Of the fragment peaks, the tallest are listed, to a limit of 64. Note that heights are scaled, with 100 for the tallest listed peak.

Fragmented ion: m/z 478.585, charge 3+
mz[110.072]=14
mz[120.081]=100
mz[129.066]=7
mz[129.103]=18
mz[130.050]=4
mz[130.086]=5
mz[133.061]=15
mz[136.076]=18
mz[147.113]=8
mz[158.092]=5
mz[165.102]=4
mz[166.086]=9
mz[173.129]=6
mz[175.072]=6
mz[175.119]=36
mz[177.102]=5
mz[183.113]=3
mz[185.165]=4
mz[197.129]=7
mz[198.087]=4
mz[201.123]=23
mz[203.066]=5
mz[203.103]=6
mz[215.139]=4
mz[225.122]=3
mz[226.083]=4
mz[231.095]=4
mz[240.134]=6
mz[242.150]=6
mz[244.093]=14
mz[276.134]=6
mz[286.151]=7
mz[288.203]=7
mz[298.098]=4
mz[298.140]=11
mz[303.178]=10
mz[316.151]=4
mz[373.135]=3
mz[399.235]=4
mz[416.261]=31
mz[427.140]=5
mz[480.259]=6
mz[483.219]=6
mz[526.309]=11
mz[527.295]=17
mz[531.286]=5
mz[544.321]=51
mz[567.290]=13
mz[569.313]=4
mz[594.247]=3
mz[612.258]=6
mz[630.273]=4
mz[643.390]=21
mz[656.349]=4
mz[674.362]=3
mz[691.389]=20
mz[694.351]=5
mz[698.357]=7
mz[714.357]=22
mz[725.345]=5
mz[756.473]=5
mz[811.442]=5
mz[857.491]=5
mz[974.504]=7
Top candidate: EKQDELFQLQR, 0.99
Mods: none | Chemical formula: C62H100N18O21 | Monoisotopic mass: 1432.7310 Da | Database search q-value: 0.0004 | Order not shown by the fragments: E1-E5
Explained peaks: 120.08 (imm. F), 158.09 (y1-NH3), 175.12 (y1), 240.13 (b2-H2O), 242.15 (internal-QL), 244.09 (internal-QD), 276.13 (internal-FQ), 286.15 (y2-NH3), 303.18 (y2), 373.14 (internal-QDE), 399.24 (y3-NH3), 416.26 (y3), 483.22 (b4-H2O), 526.31 (y4-H2O), 527.30 (y4-NH3), 544.32 (y4), 612.26 (b5-H2O), 630.27 (b5), 674.36 (y5-NH3), 691.39 (y5), 725.35 (b6-H2O)

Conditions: The study covers Spodoptera frugiperda and Trichoplusia ni. Sample conditions: strain: Sf21; material: cells; extract: tryptic peptides, high pH reversed-phase prefractionated; method: MaxQuant Andromeda peak list, HCD FTMS. Proteins were digested with trypsin. These are deconvoluted peaks, so an ion of higher charge, the precursor included, can appear at its 1+ m/z.